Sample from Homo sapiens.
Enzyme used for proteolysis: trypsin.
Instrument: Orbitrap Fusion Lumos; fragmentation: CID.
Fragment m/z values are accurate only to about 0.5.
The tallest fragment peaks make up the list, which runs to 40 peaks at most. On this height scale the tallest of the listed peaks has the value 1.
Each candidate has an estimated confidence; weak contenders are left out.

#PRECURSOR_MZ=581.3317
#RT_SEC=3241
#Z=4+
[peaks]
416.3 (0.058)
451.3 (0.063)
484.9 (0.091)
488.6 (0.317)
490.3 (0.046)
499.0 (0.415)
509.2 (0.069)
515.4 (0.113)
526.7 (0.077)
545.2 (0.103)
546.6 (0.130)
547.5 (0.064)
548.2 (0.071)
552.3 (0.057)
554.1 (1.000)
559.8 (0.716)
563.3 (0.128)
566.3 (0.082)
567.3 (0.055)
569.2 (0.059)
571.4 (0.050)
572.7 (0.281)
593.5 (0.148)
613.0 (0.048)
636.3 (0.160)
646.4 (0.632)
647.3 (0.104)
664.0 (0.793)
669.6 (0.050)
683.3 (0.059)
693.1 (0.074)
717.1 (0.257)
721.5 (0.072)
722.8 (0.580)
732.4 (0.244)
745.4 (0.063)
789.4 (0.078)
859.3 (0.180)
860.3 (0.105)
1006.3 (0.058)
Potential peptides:
#1 (+304.21)-LIDVNHYAK(+304.21)DEVAAR - 99%
Modifications: a TMTpro tag on the N-terminus and a TMTpro tag on K9
Formula: C91[13C]14H170N24[15N]4O30
Error: -0.5 ppm
From protein: Spectrin alpha chain, non-erythrocytic 1 (SPTAN1, Q13813)
Location: 638-652
Protein's organism: Homo sapiens
Observed mass: 2321.298 Da
Assignments: y4 at 416.3 | y10(3+) at 488.6 | b6(2+) at 499.0 | y11(3+) at 526.7 | y5 at 545.2 | y7(2+) at 546.6 | y12(3+) at 559.8 | b10(3+) at 593.5 | b3 at 646.4 | b3 M+1 at 647.3 | y9(2+) at 664.0 | y10(2+) at 732.4 | b4 at 745.4 | y11(2+) at 789.4 | b5 at 859.3 | b5 M+1 at 860.3